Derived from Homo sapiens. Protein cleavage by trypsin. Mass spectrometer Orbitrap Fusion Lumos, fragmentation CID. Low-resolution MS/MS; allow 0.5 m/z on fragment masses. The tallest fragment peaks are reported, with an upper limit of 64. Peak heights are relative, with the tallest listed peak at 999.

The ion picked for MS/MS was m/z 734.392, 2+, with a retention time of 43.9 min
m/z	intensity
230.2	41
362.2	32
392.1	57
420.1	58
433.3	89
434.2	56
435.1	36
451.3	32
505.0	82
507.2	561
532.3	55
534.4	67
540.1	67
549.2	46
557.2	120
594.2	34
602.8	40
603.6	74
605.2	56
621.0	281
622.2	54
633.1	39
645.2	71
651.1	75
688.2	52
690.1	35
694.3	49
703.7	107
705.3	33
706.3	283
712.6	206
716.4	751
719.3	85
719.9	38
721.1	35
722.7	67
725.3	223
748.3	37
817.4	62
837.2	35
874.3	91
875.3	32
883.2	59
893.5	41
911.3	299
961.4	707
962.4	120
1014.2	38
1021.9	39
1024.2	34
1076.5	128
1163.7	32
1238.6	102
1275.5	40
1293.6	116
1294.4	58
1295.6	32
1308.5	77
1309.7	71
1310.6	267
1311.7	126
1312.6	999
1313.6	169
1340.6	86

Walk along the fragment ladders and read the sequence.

The neutral mass calculated from the precursor m/z 734.392 and charge 2+ is 1466.769 Da.

Series: y; read from: C-terminus; start: water plus a proton (19.018):
y? 557.2: +538.2 = an open gap
y? 817.4: +260.2 = a mass that would fit E + M, or F + L/I, or L/I + M(+15.99), or P + Y
y? 874.3: +56.9 = G
y? 961.4: +87.1 = S
y? 1076.5: +115.1 = D
Whole peptide (MH+) minus the last y ion: 391.3 = S with the terminal +304.21

Take a proton (1.007) as the start and read the b series from the N-terminus:
b1 392.1: +391.1 = S with the terminal +304.21
b2 507.2: +115.1 = D
b3 594.2: +87.0 = S
b4 651.1: +56.9 = G
b5 748.3: +97.2 = P
b6 911.3: +163.0 = Y
b? 1293.6: +382.3 = an open gap
From the end of the b ladder to the whole peptide (MH+, less water): 156.2 = R

So far the sequence reads [+304.2071]-SDSGPY[382.3]R, with masses in place of the unread parts.

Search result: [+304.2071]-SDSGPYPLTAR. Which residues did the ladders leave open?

Gap 382.3 -> PLTA (382.222)
The whole peptide comes to 1466.769 Da, against 1466.769 measured.

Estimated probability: 0.99
Labelled peaks: 557.2: y5, 817.4: y7, 874.3: y8, 961.4: y9, 1076.5: y10, 392.1: b1, 507.2: b2, 594.2: b3, 651.1: b4, 748.3: b5, 911.3: b6, 1293.6: b10, 540.1: y5-NH3, 1275.5: b10-H2O, 725.3: precursor-H2O²⁺, 875.3: y8+i, 962.4: y9+i, 1294.4: b10+i